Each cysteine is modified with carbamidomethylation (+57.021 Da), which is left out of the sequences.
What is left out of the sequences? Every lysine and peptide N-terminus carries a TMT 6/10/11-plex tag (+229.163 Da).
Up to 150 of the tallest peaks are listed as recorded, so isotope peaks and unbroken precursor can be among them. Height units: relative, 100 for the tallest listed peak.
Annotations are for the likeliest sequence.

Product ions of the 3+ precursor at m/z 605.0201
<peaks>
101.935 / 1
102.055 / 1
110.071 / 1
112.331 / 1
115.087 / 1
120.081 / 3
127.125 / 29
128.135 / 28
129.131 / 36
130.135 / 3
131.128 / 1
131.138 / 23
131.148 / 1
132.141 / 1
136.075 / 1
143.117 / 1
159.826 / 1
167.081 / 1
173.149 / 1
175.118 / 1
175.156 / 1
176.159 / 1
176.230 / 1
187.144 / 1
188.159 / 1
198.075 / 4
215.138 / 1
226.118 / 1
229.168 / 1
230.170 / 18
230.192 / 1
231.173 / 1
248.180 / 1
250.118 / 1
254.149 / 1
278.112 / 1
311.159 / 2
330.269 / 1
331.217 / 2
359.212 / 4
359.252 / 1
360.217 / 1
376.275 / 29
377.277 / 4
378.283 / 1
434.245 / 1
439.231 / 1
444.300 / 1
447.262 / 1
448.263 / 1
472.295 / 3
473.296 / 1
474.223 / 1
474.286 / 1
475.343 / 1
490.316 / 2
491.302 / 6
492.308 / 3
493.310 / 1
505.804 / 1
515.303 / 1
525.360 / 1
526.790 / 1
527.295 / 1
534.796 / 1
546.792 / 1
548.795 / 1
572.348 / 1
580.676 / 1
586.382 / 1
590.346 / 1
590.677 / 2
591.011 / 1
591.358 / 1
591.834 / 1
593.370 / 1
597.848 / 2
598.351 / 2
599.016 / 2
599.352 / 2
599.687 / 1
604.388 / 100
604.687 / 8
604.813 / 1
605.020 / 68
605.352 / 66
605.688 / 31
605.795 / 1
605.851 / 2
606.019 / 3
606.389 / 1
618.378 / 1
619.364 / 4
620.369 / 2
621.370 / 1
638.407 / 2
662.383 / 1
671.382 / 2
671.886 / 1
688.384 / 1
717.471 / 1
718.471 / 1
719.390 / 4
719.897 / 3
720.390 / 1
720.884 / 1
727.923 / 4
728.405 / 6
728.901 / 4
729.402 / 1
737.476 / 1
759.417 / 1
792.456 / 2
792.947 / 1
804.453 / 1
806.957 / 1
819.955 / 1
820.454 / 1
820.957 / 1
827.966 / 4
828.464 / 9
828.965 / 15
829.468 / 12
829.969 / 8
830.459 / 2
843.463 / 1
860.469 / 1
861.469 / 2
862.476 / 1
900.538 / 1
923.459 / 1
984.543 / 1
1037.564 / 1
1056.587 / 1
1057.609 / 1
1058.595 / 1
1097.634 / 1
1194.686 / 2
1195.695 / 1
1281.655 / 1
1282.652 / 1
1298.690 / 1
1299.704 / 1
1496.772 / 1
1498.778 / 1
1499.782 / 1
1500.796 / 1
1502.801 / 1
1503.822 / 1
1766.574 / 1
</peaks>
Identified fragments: none made
Suggested sequence: none found
Precursor neutral mass: 1812.038 Da

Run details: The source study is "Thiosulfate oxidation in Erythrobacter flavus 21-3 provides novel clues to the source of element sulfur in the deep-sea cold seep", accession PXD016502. Source species: Qipengyuania flava. Conditions of this sample: strain: 21-3; genome: CP032228; material: cells; genotype: wild type; medium: 2216E marine broth in artificial seawater. The digestion used trypsin. The fragmentation method was HCD, and the measurements were made on Q Exactive Plus.